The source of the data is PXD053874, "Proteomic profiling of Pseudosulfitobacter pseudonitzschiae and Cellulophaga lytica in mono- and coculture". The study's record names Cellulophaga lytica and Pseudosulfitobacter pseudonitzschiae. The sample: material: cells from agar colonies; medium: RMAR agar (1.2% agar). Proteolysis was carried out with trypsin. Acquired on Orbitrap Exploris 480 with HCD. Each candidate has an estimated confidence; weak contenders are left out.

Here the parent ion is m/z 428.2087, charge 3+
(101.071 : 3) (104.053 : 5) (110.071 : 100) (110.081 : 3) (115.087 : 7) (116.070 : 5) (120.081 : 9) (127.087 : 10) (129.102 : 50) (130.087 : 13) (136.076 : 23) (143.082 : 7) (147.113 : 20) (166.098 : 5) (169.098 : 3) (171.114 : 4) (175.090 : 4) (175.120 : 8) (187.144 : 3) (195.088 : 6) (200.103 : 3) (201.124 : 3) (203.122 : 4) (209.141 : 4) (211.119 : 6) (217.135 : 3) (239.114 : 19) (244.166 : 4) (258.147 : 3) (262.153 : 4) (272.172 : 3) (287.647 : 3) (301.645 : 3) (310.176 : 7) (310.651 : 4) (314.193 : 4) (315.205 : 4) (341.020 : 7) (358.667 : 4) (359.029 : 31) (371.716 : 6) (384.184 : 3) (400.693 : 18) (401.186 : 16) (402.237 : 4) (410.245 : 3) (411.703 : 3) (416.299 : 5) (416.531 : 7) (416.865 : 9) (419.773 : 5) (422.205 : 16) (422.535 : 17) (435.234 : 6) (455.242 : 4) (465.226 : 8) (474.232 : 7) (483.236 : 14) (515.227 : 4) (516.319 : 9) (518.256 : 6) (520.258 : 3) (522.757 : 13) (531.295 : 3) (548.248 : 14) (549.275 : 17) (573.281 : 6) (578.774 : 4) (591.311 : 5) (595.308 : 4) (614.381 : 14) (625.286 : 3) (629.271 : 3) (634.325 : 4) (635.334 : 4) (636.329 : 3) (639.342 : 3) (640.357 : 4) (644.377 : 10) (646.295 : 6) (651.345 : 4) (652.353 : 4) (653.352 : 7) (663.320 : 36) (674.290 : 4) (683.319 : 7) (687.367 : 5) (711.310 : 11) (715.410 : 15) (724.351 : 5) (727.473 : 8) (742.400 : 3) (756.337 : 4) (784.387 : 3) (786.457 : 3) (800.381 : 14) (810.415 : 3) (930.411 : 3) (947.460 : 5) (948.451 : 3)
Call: HTPFHNNYRP
Conf.: 99%
Other contenders: -
Molecular formula: C58H79N19O15
Bond coverage: 9 of 9
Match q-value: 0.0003
Protein: Elongation factor Tu (tuf, F0RA37)
Location: 321-330
Precursor neutral mass: 1281.604 Da
Specificity: one end was not made by the enzyme
Order not shown by the fragments: none
What each peak is:
116.070,y1
272.172,y2
435.234,y3
549.275,y4
663.320,y5
800.381,y6
400.693,y6^2
947.460,y7
474.232,y7^2
522.757,y8^2
573.281,y9^2
239.114,b2
483.236,b4
310.651,b5^2
646.295,y5-NH3
930.411,y7-NH3
465.226,b4-H2O
301.645,b5-H2O^2
358.667,b6-H2O^2
211.119,a2
455.242,a4
422.205,parent-H2O^3
422.535,parent-NH3^3
110.071,imm(H)
120.081,imm(F)
136.076,imm(Y)